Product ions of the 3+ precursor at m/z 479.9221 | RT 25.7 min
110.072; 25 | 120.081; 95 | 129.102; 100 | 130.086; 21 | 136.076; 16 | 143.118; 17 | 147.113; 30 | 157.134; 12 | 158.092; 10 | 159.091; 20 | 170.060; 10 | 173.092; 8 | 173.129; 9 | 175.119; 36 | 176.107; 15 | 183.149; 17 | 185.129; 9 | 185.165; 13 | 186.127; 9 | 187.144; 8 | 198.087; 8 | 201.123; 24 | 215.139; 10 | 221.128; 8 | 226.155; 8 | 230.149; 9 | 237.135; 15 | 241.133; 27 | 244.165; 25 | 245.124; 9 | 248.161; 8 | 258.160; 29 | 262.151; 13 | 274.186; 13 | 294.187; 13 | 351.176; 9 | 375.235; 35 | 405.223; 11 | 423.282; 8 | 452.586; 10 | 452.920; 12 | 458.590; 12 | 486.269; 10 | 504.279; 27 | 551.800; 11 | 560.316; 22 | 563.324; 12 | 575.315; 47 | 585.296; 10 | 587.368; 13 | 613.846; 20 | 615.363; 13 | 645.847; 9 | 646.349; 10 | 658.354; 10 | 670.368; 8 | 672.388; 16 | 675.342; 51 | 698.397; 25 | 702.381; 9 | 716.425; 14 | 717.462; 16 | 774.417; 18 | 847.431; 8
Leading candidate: FTRPLTM[+15.9949]AELSR
Posterior probability: 99%
Mods: oxidation on M7
Error: -0.1 ppm
Matched intensity: 35%
Cleavages seen: 8 of 11
From protein: Protein KTI12 homolog (KTI12, Q96EK9)
Position in protein: 309-320
Organism: Homo sapiens
Fragment ions: 120.081 = Imm-F | 158.092 = y(1)-NH3+ | 175.119 = y(1)+ | 221.128 = a(2)+ | 245.124 = y(2)-NH3+ | 262.151 = y(2)+ | 375.235 = y(3)+ | 405.223 = b(3)+ | 458.590 = precursor-CH4SO+++ | 486.269 = y(4)-H2O+ | 504.279 = y(4)+ | 575.315 = y(5)+ | 587.368 = a(5)+ | 613.846 = y(11)-CH4SO++ | 615.363 = b(5)+ | 645.847 = y(11)++ | 646.349 = y(11)++ isotope | 658.354 = y(6)-CH4SO+ | 698.397 = b(6)-H2O+

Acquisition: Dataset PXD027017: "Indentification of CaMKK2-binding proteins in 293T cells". Sample source (organism): Homo sapiens. Sample details: strain: HEK293T; material: cells; genotype: Flag empty vector; treatment: pull-down control (Flag empty vector); extract: anti-Flag immunoprecipitate. Proteolytic enzyme: trypsin. Note that the data were acquired on Q Exactive with HCD fragmentation.